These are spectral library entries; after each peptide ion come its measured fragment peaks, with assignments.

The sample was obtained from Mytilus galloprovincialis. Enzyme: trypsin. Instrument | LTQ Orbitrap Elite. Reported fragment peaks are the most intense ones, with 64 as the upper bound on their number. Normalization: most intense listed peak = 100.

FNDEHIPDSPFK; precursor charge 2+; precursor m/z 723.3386
110.071 67 H immonium
120.081 100 F immonium
129.102 21 y1-18
130.086 25 y1-17
136.076 11
147.113 27 y1
157.097 10 int SP-28
183.076 6
185.092 17 int SP
203.101 5
212.118 18
213.087 12 int PD
217.097 19
217.133 29 int PF-28
221.103 8
223.155 21 int HI-28
230.077 8 int ND
230.170 4
234.123 5 a2
245.092 6 b2-17
245.128 13 int PF
249.098 11 int EH-18
251.150 9 int HI
253.254 4
261.268 4
262.118 11 b2
267.108 22 int EH
282.108 9 int PDS-18
294.181 29 y2
300.119 22 int PDS
314.150 4 int SPF-18
332.161 4 int SPF
364.125 4 int DEH-18
377.145 16 b3
380.193 7 int EHI
382.135 22 int DEH
388.218 7
391.233 36 y3
460.255 6 y4-18
468.183 10
477.220 4
478.265 25 y4
479.151 7
495.220 4 int DEHI
496.178 20 int NDEH
506.187 5 b4
507.147 5
516.245 5
593.293 8 y5
597.242 5
598.225 12
608.211 4
609.261 7
615.251 44 a5
626.220 8 b5-17
643.247 46 b5
690.345 40 y6
711.311 4
719.229 6
728.335 12 a6
756.330 13 b6
786.493 8
803.430 4 y7
968.408 4 b8
How sure: 0.99